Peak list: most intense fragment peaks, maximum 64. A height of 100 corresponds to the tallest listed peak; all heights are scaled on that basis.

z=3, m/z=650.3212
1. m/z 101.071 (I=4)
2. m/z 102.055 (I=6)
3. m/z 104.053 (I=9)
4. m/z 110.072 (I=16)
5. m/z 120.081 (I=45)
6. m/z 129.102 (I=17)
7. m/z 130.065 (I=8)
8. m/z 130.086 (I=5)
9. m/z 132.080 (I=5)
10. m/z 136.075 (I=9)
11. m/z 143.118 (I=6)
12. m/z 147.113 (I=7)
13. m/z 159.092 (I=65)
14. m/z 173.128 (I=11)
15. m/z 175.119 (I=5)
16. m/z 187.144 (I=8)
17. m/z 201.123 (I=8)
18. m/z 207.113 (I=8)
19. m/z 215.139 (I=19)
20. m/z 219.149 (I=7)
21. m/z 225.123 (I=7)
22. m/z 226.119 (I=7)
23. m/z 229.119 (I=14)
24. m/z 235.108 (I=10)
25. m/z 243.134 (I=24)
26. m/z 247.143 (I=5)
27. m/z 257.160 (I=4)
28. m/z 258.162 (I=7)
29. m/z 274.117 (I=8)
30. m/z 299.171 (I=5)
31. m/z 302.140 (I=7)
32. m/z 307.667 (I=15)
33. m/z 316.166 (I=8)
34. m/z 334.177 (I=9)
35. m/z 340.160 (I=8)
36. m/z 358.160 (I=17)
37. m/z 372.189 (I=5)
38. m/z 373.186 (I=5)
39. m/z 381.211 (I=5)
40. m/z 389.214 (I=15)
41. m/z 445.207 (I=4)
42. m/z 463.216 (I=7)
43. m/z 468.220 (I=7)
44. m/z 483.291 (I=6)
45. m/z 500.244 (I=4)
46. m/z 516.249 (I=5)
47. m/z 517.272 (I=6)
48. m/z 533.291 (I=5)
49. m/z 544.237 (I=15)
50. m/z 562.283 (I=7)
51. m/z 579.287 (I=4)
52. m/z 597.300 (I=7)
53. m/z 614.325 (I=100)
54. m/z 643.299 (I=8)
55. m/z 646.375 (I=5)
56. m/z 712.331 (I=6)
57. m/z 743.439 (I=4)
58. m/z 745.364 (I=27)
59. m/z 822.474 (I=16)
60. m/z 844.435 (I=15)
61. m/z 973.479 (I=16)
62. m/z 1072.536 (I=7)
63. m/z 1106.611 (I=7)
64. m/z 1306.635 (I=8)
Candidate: (+27.99)-TIDWVSFVEVMPQNQK - 65% or T(+27.99)IDWVSFVEVMPQNQK - 20%
Too few site-determining ions to place the modification firmly.
From protein: ATP synthase peripheral stalk subunit d, mitochondrial (Atp5pd, Q9DCX2)
Location: 10-25
Precursor neutral mass: 1947.942 Da
Interpreted peaks (first sequence):
- 147.113: y1 +K
- 389.214: y3 +NQ
- 517.272: y4 +Q
- 614.325: y5 +P
- 307.667: y5^2
- 745.364: y6 +M
- 373.186: y6^2
- 844.435: y7 +V
- 973.479: y8 +E
- 1072.536: y9 +V
- 1306.635: y11 +SF
- 243.134: b2 +(+27.99)-TI
- 358.160: b3 +D
- 544.237: b4 +W
- 129.102: y1-18
- 130.086: y1-17
- 257.160: y2-18
- 372.189: y3-17
- 500.244: y4-17
- 597.300: y5-17
- 225.123: b2-18
- 712.331: b6-18
- 102.055: a1
- 215.139: a2
- 201.123: internal ID-28
- 207.113: internal SF-28
- 219.149: internal FV-28
- 226.119: internal PQ
- 229.119: internal ID
- 235.108: internal SF
- 247.143: internal FV
- 316.166: internal VSF-18
- 334.177: internal VSF
- 340.160: internal PQN
- 463.216: internal SFVE
- 468.220: internal PQNQ
- 101.071: imm(Q)
- 104.053: imm(M)
- 120.081: imm(F)
- 159.092: imm(W)

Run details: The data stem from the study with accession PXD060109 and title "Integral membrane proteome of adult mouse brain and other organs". organism=Mus musculus. The protease here was trypsin.